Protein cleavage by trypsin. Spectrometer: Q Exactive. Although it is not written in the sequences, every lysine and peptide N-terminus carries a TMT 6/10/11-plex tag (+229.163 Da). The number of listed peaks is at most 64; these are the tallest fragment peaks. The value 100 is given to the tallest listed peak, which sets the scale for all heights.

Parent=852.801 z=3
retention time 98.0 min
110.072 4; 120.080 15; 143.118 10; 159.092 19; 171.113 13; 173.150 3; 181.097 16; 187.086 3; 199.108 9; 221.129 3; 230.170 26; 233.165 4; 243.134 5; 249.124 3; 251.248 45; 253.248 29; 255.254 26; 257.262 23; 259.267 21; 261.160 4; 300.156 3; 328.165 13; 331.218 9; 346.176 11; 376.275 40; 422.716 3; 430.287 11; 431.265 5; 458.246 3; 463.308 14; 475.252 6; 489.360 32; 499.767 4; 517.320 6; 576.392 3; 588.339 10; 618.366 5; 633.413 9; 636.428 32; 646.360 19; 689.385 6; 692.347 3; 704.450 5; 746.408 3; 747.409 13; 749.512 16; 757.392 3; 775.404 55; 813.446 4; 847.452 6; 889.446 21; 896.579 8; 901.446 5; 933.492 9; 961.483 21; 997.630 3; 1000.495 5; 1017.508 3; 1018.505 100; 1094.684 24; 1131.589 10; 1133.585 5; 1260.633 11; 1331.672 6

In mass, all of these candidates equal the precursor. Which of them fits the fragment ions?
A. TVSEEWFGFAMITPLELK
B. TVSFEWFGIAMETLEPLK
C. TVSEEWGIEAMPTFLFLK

C, sequence TVSEEWGIEAMPTFLFLK.

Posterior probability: 99%
Explained peaks: 376.275 y1, 489.360 y2, 636.428 y3, 749.512 y4, 896.579 y5, 997.630 y6, 1094.684 y7, 331.218 b1, 430.287 b2, 517.320 b3, 646.360 b4, 775.404 b5, 961.483 b6, 1018.505 b7, 1131.589 b8, 1260.633 b9, 1331.672 b10, 757.392 b5-H2O, 1000.495 b7-H2O, 618.366 a4, 747.409 a5, 933.492 a6, 143.118 int(GI-CO), 171.113 int(GI), 181.097 int(PT-H2O), 199.108 int(PT), 221.129 int(TF-CO), 233.165 int(FL-CO), 243.134 int(IE), 249.124 int(TF), 261.160 int(FL), 300.156 int(GIE), 328.165 int(PTF-H2O), 346.176 int(PTF), 120.080 imm. F, 159.092 imm. W, 230.170 whole tag